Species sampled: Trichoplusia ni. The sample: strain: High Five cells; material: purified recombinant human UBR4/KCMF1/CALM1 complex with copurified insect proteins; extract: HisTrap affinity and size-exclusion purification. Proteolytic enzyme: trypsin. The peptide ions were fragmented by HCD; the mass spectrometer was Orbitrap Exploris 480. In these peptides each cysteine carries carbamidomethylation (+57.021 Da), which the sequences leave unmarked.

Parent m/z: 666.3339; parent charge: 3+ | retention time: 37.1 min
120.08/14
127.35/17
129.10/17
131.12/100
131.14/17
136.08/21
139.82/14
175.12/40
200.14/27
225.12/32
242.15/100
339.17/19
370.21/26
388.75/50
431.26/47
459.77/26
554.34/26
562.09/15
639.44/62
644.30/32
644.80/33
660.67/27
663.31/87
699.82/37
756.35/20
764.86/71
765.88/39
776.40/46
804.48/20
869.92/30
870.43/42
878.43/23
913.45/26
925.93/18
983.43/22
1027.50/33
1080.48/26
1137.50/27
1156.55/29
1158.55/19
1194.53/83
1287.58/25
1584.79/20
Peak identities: 175.12 -> y1, 663.31 -> y6, 776.40 -> y7, 913.45 -> y8, 1027.50 -> y9, 1156.55 -> y10, 1287.58 -> y11, 644.30 -> y11^2, 764.86 -> y13^2, 878.43 -> y15^2, 242.15 -> b2, 370.21 -> b3, 699.82 -> y12-NH3^2, 756.35 -> y13-NH3^2, 869.92 -> y15-NH3^2, 225.12 -> b2-NH3, 660.67 -> parent-NH3^3, 644.80 -> y11^2+i, 870.43 -> y15-NH3^2+i
Best hit: LQQVLQMENHISSQADR
Confidence: 99%
PTMs: none | Precursor mass error: +0.1 ppm | Share of listed intensity explained: 50% | Bond coverage: 10 of 16 | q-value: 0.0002 | Source protein: Importin subunit beta-1 (LOC113493477, A0A7E5VG59) | Location: 563-579 | Species: Trichoplusia ni | Neutral mass: 1995.980 Da